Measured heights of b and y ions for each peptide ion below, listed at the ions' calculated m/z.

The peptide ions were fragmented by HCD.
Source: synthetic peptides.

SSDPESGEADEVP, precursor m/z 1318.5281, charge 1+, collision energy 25
1203.4647 ... 1000 <b12>;
1104.3964 ... 310 <b11>;
789.2897 ... 150 <b8>;
860.3268 ... 130 <b9>;
975.3538 ... 100 <b10>;
1029.4371 ... 100 <y10>;
660.2471 ... 40 <b7>;
603.2256 ... 30 <b6>

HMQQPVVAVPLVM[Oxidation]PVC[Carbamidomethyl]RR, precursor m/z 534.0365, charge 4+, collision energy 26
572.3099 ... 1000 <y9^2+>;
706.8969 ... 470 <y12^2+>;
525.2238 ... 370 <b4>;
657.3627 ... 320 <y11^2+>;
410.7104 ... 200 <b7^2+>;
361.1761 ... 180 <b6^2+>;
891.4506 ... 180 <b8>;
381.8757 ... 160 <y9^3+>;
721.3450 ... 150 <b6>;
446.2289 ... 120 <b8^2+>;
311.6419 ... 110 <b5^2+>;
621.8441 ... 100 <y10^2+>;
820.4134 ... 80 <b7>;
622.3464 ... 60 <y16^3+>;
687.3719 ... 50 <y5>;
263.1155 ... 40 <b4^2+>;
990.5189 ... 30 <b9>;
175.1190 ... 20 <y1>;
269.1067 ... 20 <b2>;
397.1653 ... 20 <b3>;
414.8985 ... 20 <y10^3+>;
467.2415 ... 20 <y7^2+>;
523.7835 ... 20 <y8^2+>;
536.9741 ... 20 <y14^3+>;
756.4311 ... 20 <y13^2+>;
804.9575 ... 20 <y14^2+>

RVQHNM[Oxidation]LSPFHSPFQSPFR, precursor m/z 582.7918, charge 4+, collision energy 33
878.4519 ... 1000 <y7>;
613.8086 ... 370 <b10^2+>;
318.1722 ... 350 <b5^2+>;
391.6899 ... 350 <b6^2+>;
965.4839 ... 330 <y8>;
491.7480 ... 320 <b8^2+>;
634.3307 ... 320 <y5>;
439.7296 ... 310 <y7^2+>;
484.2385 ... 290 <b12^3+>;
506.2722 ... 270 <y4>;
781.3992 ... 270 <y6>;
521.2943 ... 230 <b4>;
483.2456 ... 190 <y8^2+>;
455.2278 ... 180 <b11^3+>;
717.3517 ... 180 <y12^2+>;
384.2354 ... 140 <b3>;
419.2401 ... 140 <y3>;
448.2320 ... 130 <b7^2+>;
540.2744 ... 130 <b9^2+>;
635.3372 ... 130 <b5>;
982.4887 ... 120 <b8>;
175.1190 ... 110 <y1>;
261.1508 ... 110 <b4^2+>;
673.8356 ... 100 <y11^2+>;
682.3380 ... 90 <b11^2+>;
551.7751 ... 80 <y9^2+>;
725.8541 ... 80 <b12^2+>;
774.3804 ... 60 <b13^2+>;
1226.6099 ... 60 <b10>;
478.5702 ... 50 <y12^3+>;
608.2984 ... 50 <b15^3+>;
773.8937 ... 50 <y13^2+>;
895.4567 ... 50 <b7>;
847.9146 ... 40 <b14^2+>;
565.6122 ... 30 <b14^3+>;
847.4114 ... 30 <y14^2+>;
1102.5428 ... 30 <y9>;
625.3093 ... 20 <y10^2+>;
904.4329 ... 20 <y15^2+>

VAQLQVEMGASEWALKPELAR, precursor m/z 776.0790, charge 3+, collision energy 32
585.3355 ... 1000 <y5>;
299.1714 ... 830 <b3>;
844.4272 ... 580 <y15^2+>;
893.9614 ... 570 <y16^2+>;
779.9059 ... 510 <y14^2+>;
714.3857 ... 430 <y13^2+>;
957.9907 ... 420 <y17^2+>;
171.1128 ... 380 <b2>;
713.4304 ... 370 <y6>;
1083.6310 ... 350 <y9>;
357.2189 ... 340 <y6^2+>;
897.5516 ... 330 <y8>;
826.5145 ... 310 <y7>;
175.1190 ... 210 <y1>;
650.3564 ... 210 <y11^2+>;
1299.7056 ... 210 <y11>;
1014.5328 ... 200 <y18^2+>;
412.2554 ... 180 <b4>;
1212.6736 ... 170 <y10>;
1558.8046 ... 170 <y14>;
1427.7642 ... 130 <y13>;
542.3191 ... 120 <y9^2+>;
540.3140 ... 80 <b5>;
639.3824 ... 80 <b6>;
871.4507 ... 80 <b16^2+>;
685.8750 ... 70 <y12^2+>;
359.2401 ... 60 <y3>;
956.4870 ... 60 <b9>;
246.1561 ... 50 <y2>;
899.4655 ... 50 <b8>;
606.8404 ... 40 <y10^2+>

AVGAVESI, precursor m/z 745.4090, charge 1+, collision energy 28
299.1714 ... 1000 <b4>;
398.2398 ... 970 <b5>;
527.2824 ... 810 <b6>;
614.3144 ... 510 <b7>;
447.2449 ... 240 <y4>;
575.3035 ... 200 <y6>;
228.1343 ... 190 <b3>;
348.1765 ... 130 <y3>;
219.1339 ... 90 <y2>;
171.1128 ... 50 <b2>;
518.2820 ... 50 <y5>;
132.1019 ... 20 <y1>

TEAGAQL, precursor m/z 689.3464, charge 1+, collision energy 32
231.0975 ... 1000 <b2>;
260.1605 ... 850 <y2>;
430.1932 ... 600 <b5>;
359.1561 ... 587 <b4>;
302.1347 ... 475 <b3>;
459.2562 ... 363 <y5>;
331.1976 ... 213 <y3>;
558.2518 ... 150 <b6>;
388.2191 ... 100 <y4>

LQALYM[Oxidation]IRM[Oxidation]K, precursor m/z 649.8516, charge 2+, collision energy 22
242.1499 ... 1000 <b2>;
1057.5533 ... 920 <y8>;
313.1870 ... 760 <b3>;
529.2803 ... 750 <y8^2+>;
873.4321 ... 560 <y6>;
593.3096 ... 380 <y9^2+>;
986.5162 ... 300 <y7>;
426.2711 ... 240 <b4>;
450.2493 ... 190 <y3>;
710.3688 ... 180 <y5>;
294.1482 ... 120 <y2>;
563.3334 ... 110 <y4>;
589.3344 ... 110 <b5>;
493.7617 ... 90 <y7^2+>;
1005.5550 ... 80 <b8>;
576.7988 ... 70 <b9^2+>;
736.3698 ... 60 <b6>;
849.4539 ... 60 <b7>;
147.1128 ... 30 <y1>

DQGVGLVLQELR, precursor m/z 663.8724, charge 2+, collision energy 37
927.5622 ... 1000 <y8>;
301.1143 ... 730 <b3>;
244.0928 ... 600 <b2>;
1083.6521 ... 380 <y10>;
757.4567 ... 360 <y6>;
658.3882 ... 350 <y5>;
288.2030 ... 200 <y2>;
175.1190 ... 150 <y1>;
545.3042 ... 150 <y4>;
870.5407 ... 130 <y7>;
1026.6306 ... 110 <y9>;
417.2456 ... 70 <y3>;
457.2041 ... 20 <b5>;
570.2882 ... 20 <b6>

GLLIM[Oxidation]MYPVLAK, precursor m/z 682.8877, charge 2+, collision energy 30
284.1969 ... 1000 <b3>;
968.4944 ... 811 <y8>;
527.3552 ... 648 <y5>;
821.4590 ... 622 <y7>;
1081.5785 ... 324 <y9>;
171.1128 ... 297 <b2>;
541.2928 ... 297 <y9^2+>;
690.4185 ... 297 <y6>;
484.7508 ... 216 <y8^2+>;
218.1499 ... 189 <y2>;
331.2340 ... 189 <y3>;
838.4202 ... 162 <b7>;
147.1128 ... 108 <y1>;
397.2809 ... 108 <b4>;
544.3163 ... 108 <b5>;
1194.6625 ... 81 <y10>

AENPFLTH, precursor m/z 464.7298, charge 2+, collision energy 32
201.0870 ... 1000 <b2>;
614.3297 ... 990 <y5>;
257.1244 ... 770 <y2>;
156.0768 ... 680 <y1>;
307.6685 ... 560 <y5^2+>;
370.2085 ... 530 <y3>;
517.2769 ... 330 <y4>;
728.3726 ... 260 <y6>;
315.1299 ... 150 <b3>;
364.6899 ... 60 <y6^2+>;
412.1827 ... 30 <b4>;
259.1421 ... 20 <y4^2+>;
857.4152 ... 20 <y7>